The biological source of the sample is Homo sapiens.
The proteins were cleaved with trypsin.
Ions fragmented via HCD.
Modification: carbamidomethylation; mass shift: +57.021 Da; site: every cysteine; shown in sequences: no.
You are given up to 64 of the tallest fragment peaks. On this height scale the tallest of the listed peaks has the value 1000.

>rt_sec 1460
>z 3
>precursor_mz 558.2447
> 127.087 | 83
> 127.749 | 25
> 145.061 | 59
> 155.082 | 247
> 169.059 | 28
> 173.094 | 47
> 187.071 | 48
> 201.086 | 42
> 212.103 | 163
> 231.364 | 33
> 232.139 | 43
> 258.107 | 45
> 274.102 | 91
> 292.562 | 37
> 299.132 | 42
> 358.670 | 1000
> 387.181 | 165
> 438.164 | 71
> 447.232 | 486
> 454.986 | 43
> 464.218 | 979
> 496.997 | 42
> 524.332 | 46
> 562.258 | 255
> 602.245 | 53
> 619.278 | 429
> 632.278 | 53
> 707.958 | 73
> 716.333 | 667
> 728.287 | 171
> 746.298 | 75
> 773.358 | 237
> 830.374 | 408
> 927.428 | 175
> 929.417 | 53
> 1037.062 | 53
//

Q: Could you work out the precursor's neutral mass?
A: Taking the proton mass 1.00728 off the m/z and then multiplying by 3 gives 1671.712 Da.

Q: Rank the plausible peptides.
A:
1. SGEQAEGSPGGPGDSQGR (0.99)

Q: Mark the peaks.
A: 358.67 is y7^2+ | 464.22 is y10^2+ | 716.33 is y7 | 447.23 is y4 | 619.28 is y6 | 830.37 is y9 | 562.26 is y5 | 155.08 is internal-PG | 773.36 is y8 | 927.43 is y10 | 728.29 is b8-H2O | 387.18 is y8^2+ | 212.10 is internal-PGG | 274.10 is b3 | 127.09 is internal-PG-CO | 746.30 is b8 | 145.06 is b2 | 602.25 is b6 | 187.07 is internal-GE | 173.09 is internal-AE-CO | 258.11 is internal-EQ | 232.14 is y2 | 201.09 is internal-AE | 299.13 is internal-GSPG

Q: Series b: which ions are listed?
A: b2, b3, b6 and b8.